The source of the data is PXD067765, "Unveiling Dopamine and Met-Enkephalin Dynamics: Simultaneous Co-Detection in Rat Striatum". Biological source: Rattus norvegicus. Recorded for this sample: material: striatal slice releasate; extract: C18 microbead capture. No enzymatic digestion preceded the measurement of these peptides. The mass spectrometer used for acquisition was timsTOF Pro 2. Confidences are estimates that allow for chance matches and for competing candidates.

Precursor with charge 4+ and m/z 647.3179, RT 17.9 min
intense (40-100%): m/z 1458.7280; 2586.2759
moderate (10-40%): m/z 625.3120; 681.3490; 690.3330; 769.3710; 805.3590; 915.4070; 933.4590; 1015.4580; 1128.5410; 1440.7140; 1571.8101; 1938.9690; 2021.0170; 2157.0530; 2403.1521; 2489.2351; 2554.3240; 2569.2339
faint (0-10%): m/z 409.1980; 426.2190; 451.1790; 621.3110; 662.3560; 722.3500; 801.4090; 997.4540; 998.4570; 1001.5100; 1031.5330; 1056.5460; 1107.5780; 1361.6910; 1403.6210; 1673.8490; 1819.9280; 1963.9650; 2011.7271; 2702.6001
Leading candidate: PSPFHGGSFTLPLDTVKDERVTEG (90%)
Modified residues: none | Intensity explained: 62% | Protein match: Microtubule-associated protein 2 (Map2, P15146) | Location: 314-337 | Species: Rattus norvegicus | Observed mass: 2585.242 Da
Annotated peaks: 681.35 -> y12++; 690.33 -> y6; 801.41 -> y22+++; 805.36 -> y7; 933.46 -> y8; 997.45 -> b10-H2O; 998.46 -> b10-H2O isotope; 1015.46 -> b10; 1128.54 -> b11; 1361.69 -> y12; 1440.71 -> y13-H2O; 1458.73 -> y13; 1571.81 -> y14; 1819.93 -> y16; 1963.97 -> y18; 2021.02 -> y19; 2489.24 -> y23; 2586.28 -> prec